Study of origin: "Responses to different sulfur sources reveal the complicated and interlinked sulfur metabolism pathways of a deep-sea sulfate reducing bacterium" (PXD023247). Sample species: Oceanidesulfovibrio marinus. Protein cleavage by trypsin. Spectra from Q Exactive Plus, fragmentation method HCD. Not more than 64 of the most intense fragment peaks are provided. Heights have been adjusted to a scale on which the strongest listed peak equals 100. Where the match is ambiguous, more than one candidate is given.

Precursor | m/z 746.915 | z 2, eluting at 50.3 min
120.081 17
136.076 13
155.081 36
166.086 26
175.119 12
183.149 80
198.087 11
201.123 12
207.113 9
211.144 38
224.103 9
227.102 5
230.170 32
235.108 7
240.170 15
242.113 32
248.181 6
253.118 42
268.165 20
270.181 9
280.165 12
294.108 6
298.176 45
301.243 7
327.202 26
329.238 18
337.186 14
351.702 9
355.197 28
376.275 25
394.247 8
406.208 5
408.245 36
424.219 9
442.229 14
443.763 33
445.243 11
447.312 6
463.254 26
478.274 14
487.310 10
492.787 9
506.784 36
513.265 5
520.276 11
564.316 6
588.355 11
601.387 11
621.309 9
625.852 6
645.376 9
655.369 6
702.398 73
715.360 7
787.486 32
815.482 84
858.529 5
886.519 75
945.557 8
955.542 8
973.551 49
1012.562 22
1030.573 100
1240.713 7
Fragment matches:
* 166.086 = y1
* 253.118 = y2
* 463.254 = y4
* 520.276 = y5
* 329.238 = b1
* 487.310 = b3
* 588.355 = b4
* 645.376 = b5
* 702.398 = b6
* 815.482 = b7
* 886.519 = b8
* 973.551 = b9
* 1030.573 = b10
* 1240.713 = b12
* 235.108 = y2-H2O
* 445.243 = y4-H2O
* 955.542 = b9-H2O
* 1012.562 = b10-H2O
* 301.243 = a1
* 787.486 = a7
* 858.529 = a8
* 945.557 = a9
* 155.081 = GP internal
* 183.149 = PL-CO internal
* 201.123 = LS internal
* 211.144 = PL internal
* 224.103 = SGP-H2O internal
* 242.113 = SGP internal
* 268.165 = GPL internal
* 280.165 = PLS-H2O internal
* 298.176 = PLS internal
* 355.197 = SGPL internal
* 120.081 = immonium F
* 230.170 = whole tag
Interpretation: (+229.16)-VGTTGGIASGPLSF 99%
PTMs: a TMT 6/10/11-plex tag on the N-terminus; Chemical formula: C64[13C]4H110N15[15N]O21; Bond coverage: 11 of 13; Measured neutral mass: 1491.815 Da; Peptide ends: one end was not made by the enzyme